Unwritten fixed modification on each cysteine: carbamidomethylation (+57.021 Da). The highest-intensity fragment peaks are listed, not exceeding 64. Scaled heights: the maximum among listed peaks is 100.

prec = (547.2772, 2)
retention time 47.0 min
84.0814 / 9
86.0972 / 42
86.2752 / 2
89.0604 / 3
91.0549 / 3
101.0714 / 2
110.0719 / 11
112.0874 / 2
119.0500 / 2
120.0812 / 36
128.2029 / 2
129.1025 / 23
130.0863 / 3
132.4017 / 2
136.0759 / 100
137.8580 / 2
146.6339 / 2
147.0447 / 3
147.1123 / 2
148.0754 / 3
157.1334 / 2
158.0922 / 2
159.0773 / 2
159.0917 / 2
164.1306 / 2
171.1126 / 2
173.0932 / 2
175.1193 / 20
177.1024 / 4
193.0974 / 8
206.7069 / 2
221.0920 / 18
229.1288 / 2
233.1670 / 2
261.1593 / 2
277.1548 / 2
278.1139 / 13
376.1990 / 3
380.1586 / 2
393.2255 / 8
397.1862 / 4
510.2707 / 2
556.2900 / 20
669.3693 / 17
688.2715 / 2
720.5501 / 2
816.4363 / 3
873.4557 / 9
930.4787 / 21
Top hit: YGGFLYFAR
Estimated confidence: near certain
Calculated monoisotopic mass: 1092.5393 Da | Error: +0.5 ppm | Explained intensity: 77% | Cleavages seen: 7 of 8 | Residues the ladder does not order: F7-A8
Assigned peaks: 175.12 y1; 393.23 y3; 556.29 y4; 669.37 y5; 816.44 y6; 873.46 y7; 930.48 y8; 221.09 b2; 278.11 b3; 158.09 y1-NH3; 229.13 y2-NH3; 376.20 y3-NH3; 193.10 a2; 233.17 int(FL-CO); 261.16 int(FL); 277.15 int(LY); 86.10 Imm-L/I; 112.09 Imm-R-NH3; 120.08 Imm-F; 136.08 Imm-Y

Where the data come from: Taxon: Homo sapiens. Recorded for this sample: material: lung tissue; clinical group: adjacent non-tumor lung; method: label-free LC-MS/MS, Q Exactive, basic reversed-phase fractionation; fraction: bRPLC fraction 02. Fragmentation type: HCD.